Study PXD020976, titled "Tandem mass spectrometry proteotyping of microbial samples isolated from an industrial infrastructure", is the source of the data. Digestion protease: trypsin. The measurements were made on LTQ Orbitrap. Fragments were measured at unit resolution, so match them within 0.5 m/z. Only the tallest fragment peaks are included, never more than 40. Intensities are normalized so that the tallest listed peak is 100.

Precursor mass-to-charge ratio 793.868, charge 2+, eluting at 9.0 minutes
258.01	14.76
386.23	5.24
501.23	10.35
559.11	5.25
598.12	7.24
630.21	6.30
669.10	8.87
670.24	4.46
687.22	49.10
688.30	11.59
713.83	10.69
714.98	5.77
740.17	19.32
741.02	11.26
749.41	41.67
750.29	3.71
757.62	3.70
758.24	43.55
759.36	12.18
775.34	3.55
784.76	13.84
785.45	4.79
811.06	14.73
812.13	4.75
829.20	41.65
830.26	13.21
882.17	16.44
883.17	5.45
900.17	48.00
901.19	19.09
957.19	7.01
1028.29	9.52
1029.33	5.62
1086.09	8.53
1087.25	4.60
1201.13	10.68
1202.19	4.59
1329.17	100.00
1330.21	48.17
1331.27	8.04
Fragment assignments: y3 +PAA at 258.01 | y4 +K at 386.23 | y5 +D at 501.23 | y6 +E at 630.21 | y9 +AAG at 829.20 | y10 +A at 900.17 | y12 +GA at 1028.29 | b6 at 559.11 | b12 at 957.19 | b13 +E at 1086.09 | b14 +D at 1201.13 | b15 +K at 1329.17 | b16^2 +P at 713.83 | b17^2 +A at 749.41 | b7-H2O at 598.12 | b8-H2O or y7-H2O at 669.10 | y7 or b8 at 687.22 | b9-H2O or y8-H2O at 740.17 | y8 or b9 at 758.24 | b10-H2O or y9-H2O at 811.06 | b11-H2O or y10-H2O at 882.17 | p-H2O^2 at 784.76 | y9 iso1 at 830.26 | y10 iso1 at 901.19 | y12 iso1 at 1029.33 | b13 iso1 at 1087.25 | b14 iso1 at 1202.19 | b15 iso1 at 1330.21
Peptide: SAAAEEGAAAAGEDKPAA
Reliability: 99%
Monoisotopic mass: 1585.7220 Da
Explained intensity: 88%
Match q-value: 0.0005
From protein: Large ribosomal subunit protein bL25 (rplY, B2UER5)
Position in protein: 191-208